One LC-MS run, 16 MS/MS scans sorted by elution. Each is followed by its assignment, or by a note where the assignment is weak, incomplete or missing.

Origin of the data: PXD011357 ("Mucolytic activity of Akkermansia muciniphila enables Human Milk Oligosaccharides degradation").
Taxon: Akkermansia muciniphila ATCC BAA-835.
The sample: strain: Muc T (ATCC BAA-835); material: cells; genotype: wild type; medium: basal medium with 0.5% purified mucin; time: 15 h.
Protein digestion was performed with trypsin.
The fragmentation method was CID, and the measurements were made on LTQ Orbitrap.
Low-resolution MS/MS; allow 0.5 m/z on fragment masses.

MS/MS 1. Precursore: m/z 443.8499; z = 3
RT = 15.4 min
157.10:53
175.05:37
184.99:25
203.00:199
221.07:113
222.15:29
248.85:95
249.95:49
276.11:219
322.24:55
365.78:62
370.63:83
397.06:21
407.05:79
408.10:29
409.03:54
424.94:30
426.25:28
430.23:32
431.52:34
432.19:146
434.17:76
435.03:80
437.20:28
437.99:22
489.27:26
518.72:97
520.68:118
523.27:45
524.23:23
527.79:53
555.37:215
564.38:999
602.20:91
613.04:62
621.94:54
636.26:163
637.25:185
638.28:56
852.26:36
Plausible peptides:
1) SDSYFSHDDTR [0.99]
Fragment annotation:
y2	276.11
y5(2+)	322.24
y6(2+)	365.78
y8(2+)	520.68
y9(2+)	564.38
y10(2+)	621.94
b2	203.00
b9(2+)	527.79
y1-H2O	157.10
y4-NH3	489.27
y9-H2O(2+)	555.37
y9-H2O(3+)	370.63
b2-H2O	184.99
b9-H2O(2+)	518.72

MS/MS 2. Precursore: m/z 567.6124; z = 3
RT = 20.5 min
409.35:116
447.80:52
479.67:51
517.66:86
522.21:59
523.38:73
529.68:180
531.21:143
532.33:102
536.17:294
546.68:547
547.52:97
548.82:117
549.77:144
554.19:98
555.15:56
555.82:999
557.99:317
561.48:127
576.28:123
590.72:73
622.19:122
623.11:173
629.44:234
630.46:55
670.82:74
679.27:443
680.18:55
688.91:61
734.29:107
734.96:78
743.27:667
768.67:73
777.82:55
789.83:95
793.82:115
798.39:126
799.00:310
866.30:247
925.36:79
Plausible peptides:
1) NTQLHLQDETTIC[+57.0215]K [0.99]
Fragment annotation:
y5	622.19
y7	866.30
y9(2+)	554.19
y10(2+)	623.11
y11(2+)	679.27
y12(2+)	743.27
y13(2+)	793.82
y13(3+)	529.68
b10(2+)	590.72
b13(2+)	777.82
b5-H2O	576.28
b7-H2O(2+)	409.35
b9-H2O(2+)	531.21
b12-H2O(2+)	688.91
y6-NH3 or y12-H2O(2+)	734.29

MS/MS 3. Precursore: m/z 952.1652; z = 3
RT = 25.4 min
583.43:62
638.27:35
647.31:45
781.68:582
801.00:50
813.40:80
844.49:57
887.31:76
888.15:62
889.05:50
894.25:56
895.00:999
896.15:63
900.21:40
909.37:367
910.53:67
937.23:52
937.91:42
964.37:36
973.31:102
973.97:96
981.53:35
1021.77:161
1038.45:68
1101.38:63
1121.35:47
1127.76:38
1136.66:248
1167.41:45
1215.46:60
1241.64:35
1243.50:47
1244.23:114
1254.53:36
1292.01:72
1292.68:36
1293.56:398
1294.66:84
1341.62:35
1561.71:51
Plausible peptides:
1) ATPVGGSSRPAGPSAPPLSEEPSAAPLTPR [0.99]
Fragment annotation:
y11	1167.41
y12	1254.53
y15	1561.71
y15(2+)	781.68
y19(2+)	937.91
y26(2+)	1243.50
y28(2+)	1341.62
y28(3+)	895.00
b9	813.40
b11	981.53
b15(2+)	647.31
b18(2+)	801.00
b19(2+)	844.49
b21(2+)	973.97
b25(2+)	1136.66
b27(2+)	1241.64
b28(2+)	1292.01
b15-H2O(2+)	638.27
y9 or y18(2+)	909.37
y21(2+) or b22(2+)	1021.77
b15 or y27(2+)	1293.56

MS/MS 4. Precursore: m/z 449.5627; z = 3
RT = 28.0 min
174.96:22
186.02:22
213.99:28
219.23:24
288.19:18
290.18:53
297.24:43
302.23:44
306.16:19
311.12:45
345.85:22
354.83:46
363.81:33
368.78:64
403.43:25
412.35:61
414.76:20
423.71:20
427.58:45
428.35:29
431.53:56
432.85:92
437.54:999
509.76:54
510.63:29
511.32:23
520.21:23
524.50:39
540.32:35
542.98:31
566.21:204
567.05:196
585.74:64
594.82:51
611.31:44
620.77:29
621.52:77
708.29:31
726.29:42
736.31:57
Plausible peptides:
1) GTLHVLDSSFDR [0.99]
Fragment annotation:
y2	290.18
y3	437.54
y5	611.31
y6	726.29
y6(2+)	363.81
y10(2+)	594.82
b6	621.52
b7	736.31
b7(2+)	368.78

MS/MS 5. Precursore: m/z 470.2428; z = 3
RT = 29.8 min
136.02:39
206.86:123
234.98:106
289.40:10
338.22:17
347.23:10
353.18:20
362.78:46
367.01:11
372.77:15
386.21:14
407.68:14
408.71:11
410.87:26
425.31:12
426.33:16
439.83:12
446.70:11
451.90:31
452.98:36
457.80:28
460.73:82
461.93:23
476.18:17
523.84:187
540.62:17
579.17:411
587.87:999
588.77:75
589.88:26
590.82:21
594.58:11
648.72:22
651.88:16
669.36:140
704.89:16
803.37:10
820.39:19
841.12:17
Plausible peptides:
1) AYQLLDDEWKK [0.99]
Fragment annotation:
y6(2+)	410.87
y8(2+)	523.84
y9(2+)	587.87
y10(2+)	669.36
b2	234.98
a2	206.86
y9-H2O(2+) or y9-NH3(2+)	579.17
immonium Y	136.02

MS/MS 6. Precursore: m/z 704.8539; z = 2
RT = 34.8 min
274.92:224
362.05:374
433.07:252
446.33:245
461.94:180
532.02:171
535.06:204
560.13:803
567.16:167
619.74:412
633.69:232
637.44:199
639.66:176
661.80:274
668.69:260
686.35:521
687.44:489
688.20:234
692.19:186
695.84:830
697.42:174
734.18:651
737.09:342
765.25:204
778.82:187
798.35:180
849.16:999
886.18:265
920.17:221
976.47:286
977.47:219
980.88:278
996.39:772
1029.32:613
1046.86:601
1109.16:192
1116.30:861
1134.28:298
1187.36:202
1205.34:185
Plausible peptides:
1) GLELFDAETASAGK [0.99]
Fragment annotation:
y3	274.92
y4	362.05
y5	433.07
y8	734.18
y9	849.16
y10	996.39
y11	1109.16
y12(2+)	619.74
b5	560.13
b9	976.47
b11	1134.28
b12	1205.34
b10-H2O	1029.32
b11-H2O	1116.30
b12-H2O	1187.36
a5	532.02
precursor-H2O(2+)	695.84
b9 isotope	977.47

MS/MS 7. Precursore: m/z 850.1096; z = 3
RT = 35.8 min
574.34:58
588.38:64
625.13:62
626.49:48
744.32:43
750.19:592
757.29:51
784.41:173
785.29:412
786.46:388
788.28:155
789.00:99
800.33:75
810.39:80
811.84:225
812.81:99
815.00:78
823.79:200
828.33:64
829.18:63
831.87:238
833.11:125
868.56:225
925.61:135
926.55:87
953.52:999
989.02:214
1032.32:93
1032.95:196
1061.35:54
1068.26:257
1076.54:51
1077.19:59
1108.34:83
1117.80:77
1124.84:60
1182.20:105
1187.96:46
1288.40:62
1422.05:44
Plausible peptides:
1) NAEVASAGILPFC[+57.0215]QDTGTATIVGKK [0.90]
Fragment annotation:
y15(2+)	811.84
y16(2+)	868.56
y18(2+)	953.52
y19(2+)	989.02
y20(2+)	1032.95
y21(2+)	1068.26
y22(2+)	1117.80
y23(2+)	1182.20

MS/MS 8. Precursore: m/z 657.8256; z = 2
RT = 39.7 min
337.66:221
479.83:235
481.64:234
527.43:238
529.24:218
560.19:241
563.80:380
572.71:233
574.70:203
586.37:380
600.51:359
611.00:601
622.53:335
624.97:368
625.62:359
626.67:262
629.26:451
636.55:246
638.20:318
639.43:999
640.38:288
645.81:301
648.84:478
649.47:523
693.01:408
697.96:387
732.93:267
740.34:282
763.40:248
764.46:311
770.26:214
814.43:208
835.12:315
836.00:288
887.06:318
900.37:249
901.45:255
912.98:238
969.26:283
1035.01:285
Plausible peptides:
1) AVEQFFISMDK [0.98]
Fragment annotation:
y4	479.83
y6	740.34
y7	887.06
y9(2+)	572.71
y10(2+)	622.53
b7	835.12
precursor-H2O(2+)	648.84

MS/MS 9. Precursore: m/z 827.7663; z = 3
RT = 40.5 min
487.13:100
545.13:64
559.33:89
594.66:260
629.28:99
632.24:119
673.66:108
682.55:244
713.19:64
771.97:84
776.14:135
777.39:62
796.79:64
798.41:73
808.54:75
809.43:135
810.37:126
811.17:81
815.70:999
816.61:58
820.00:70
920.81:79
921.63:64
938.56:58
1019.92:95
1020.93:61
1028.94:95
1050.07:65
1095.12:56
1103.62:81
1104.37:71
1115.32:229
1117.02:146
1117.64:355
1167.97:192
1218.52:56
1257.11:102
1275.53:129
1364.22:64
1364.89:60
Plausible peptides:
1) HPLYEPALVSVGTPGDAGNLFAGAK [0.90]
Fragment annotation:
y8	777.39
y12	1117.64
y12(2+)	559.33
y13	1218.52
y14	1275.53
b7	808.54
b12(2+)	632.24
b13	1364.89
b19(2+)	938.56
b22(2+)	1104.37
b24(2+)	1167.97
y14-H2O(2+)	629.28
y17-H2O(2+)	771.97
y23-H2O(2+)	1115.32
b22-H2O(2+)	1095.12

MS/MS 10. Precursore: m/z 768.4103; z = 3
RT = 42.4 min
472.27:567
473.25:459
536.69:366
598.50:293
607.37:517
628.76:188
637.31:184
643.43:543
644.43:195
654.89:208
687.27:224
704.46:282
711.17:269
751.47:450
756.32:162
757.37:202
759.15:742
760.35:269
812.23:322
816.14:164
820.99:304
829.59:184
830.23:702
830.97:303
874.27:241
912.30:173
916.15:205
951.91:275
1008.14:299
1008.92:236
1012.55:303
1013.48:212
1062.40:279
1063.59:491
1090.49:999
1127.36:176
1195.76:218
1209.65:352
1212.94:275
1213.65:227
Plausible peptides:
1) RFQPVM[+15.9949]VSEPSVEDTIAILR [0.90]
Fragment annotation:
y4	472.27
y11	1213.65
y11(2+)	607.37
b7	874.27
b9	1090.49
b12(2+)	687.27
b17(2+)	951.91
y11-H2O(2+)	598.50
y15-H2O(2+)	829.59
b6-H2O	757.37
b11-H2O(2+)	628.76

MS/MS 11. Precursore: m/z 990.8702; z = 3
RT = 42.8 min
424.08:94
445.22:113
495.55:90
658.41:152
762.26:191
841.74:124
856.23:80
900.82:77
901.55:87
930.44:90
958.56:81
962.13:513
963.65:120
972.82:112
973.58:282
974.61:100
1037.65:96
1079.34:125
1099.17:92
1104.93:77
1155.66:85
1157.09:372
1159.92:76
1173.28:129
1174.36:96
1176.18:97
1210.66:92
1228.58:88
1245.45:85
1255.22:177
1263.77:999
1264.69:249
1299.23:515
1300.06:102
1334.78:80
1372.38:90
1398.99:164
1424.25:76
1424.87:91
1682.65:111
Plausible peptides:
1) LAAPAAGPLPAGSVAPNILLC[+57.0215]DSGVNVAAQR [0.90]
Fragment annotation:
y4	445.22
y6	658.41
y9	901.55
y11	1176.18
y22(2+)	1104.93
b5	424.08
b9	762.26
b11	930.44
b14	1173.28
b19(2+)	841.74
b23(2+)	1079.34
b25(2+)	1157.09
b27(2+)	1263.77
b28(2+)	1299.23
b29(2+)	1334.78
b30(2+)	1398.99
b14 isotope	1174.36

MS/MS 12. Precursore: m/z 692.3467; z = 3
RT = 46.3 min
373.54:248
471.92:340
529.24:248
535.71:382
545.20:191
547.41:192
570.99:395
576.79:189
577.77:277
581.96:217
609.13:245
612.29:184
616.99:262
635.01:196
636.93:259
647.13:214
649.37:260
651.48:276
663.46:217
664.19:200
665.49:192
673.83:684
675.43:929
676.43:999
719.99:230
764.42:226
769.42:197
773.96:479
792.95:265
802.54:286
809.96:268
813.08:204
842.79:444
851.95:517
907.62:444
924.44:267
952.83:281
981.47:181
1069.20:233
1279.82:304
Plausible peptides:
1) EM[+15.9949]GFSDKYLAQIFGVPEK [0.60]
Fragment annotation:
y5	529.24
y6	676.43
y17(3+)	649.37
b13(2+)	773.96
b14(2+)	802.54
b15(2+)	851.95
b10-H2O(2+)	570.99
b11-H2O(2+)	635.01

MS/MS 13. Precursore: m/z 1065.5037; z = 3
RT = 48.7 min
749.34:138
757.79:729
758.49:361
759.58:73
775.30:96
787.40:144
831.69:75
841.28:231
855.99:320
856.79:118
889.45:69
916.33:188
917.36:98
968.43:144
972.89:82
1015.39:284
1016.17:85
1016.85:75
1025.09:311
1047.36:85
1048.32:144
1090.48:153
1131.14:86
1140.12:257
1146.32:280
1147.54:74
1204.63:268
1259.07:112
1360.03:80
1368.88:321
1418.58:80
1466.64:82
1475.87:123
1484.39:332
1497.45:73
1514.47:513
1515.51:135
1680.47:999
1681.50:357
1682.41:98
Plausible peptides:
1) LMDYGFHGPTMSFPVPGTLMVEPTESEPK [0.90]
Fragment annotation:
y7	787.40
y8	916.33
y9	1015.39
y10	1146.32
y14	1514.47
y14(2+)	757.79
y16(2+)	855.99
y18(2+)	972.89
y26(2+)	1418.58
b13	1484.39
b15	1680.47
b15(2+)	841.28
b16(2+)	889.45
b18(2+)	968.43
b19(2+)	1025.09
b20(2+)	1090.48
b21(2+)	1140.12
b22(2+)	1204.63
y14-NH3	1497.45
b15-H2O(2+)	831.69
b21-H2O(2+)	1131.14
y14-NH3(2+) or y14-H2O(2+)	749.34
y27(2+) or b27(2+)	1475.87
y8 isotope	917.36
y14 isotope	1515.51
b15 isotope	1681.50

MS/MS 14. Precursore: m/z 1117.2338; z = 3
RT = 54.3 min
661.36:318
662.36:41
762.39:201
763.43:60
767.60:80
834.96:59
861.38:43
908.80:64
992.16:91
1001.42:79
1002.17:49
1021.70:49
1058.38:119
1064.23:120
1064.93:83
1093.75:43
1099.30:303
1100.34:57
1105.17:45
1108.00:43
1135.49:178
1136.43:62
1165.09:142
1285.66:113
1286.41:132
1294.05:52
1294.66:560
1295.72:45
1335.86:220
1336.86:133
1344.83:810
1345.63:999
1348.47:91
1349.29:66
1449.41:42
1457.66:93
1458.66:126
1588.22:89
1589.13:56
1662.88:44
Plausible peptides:
1) EAIRPETVAFMLETVQGEGGVNC[+57.0215]VTPEFLR [0.90]
Fragment annotation:
y5	661.36
y6	762.39
y7	861.38
y9	1135.49
y12	1348.47
y15	1662.88
b16(2+)	908.80
b18(2+)	1001.42
b20(2+)	1058.38
b21(2+)	1108.00
b22(2+)	1165.09
b24(2+)	1294.66
b25(2+)	1345.63
b27(2+)	1458.66
b29(2+)	1588.22
b21-H2O(2+)	1099.30
b24-H2O(2+)	1285.66
b24-NH3(2+)	1286.41
b27-H2O(2+)	1449.41
y5 isotope	662.36
y6 isotope	763.43
y9 isotope	1136.43
y12 isotope	1349.29

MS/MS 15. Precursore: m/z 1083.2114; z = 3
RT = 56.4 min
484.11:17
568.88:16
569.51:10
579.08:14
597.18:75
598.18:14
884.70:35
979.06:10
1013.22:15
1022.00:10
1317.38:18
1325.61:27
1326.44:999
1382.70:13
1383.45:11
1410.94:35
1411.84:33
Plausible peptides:
1) LAELGIPGNMIVSM[+15.9949]DTPLFELVEGEGDKEK [0.30]
2) LAELGIPGNM[+15.9949]IVSMDTPLFELVEGEGDKEK [0.25]
Fragment annotation under the best match:
y24(2+)	1326.44
y24(3+)	884.70
y26(2+)	1410.94

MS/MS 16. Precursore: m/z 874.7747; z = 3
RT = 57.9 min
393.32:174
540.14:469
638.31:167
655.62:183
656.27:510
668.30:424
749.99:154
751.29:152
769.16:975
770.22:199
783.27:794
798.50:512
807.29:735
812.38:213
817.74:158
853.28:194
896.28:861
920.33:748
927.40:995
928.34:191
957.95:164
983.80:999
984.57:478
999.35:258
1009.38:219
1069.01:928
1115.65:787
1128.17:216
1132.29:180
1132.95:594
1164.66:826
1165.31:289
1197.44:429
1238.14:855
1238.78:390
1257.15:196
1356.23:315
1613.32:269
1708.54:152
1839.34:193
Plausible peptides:
1) DLEQGLITEEEVQEIIDQFVM[+15.9949]K [0.90]
Fragment annotation:
y3	393.32
y4	540.14
y5	668.30
y6	783.27
y7	896.28
y8	1009.38
y13(2+)	812.38
y15(2+)	927.40
y16(2+)	983.80
y18(2+)	1069.01
y19(2+)	1132.95
y20(2+)	1197.44
b6	656.27
b7	769.16
b9	999.35
b10	1128.17
b14(2+)	807.29
b16(2+)	920.33
b19(2+)	1115.65
b20(2+)	1164.66
b21(2+)	1238.78
b6-H2O	638.31
b7-H2O	751.29
b8-NH3	853.28
b14-H2O(2+)	798.50
b15-H2O	1708.54
b7 isotope	770.22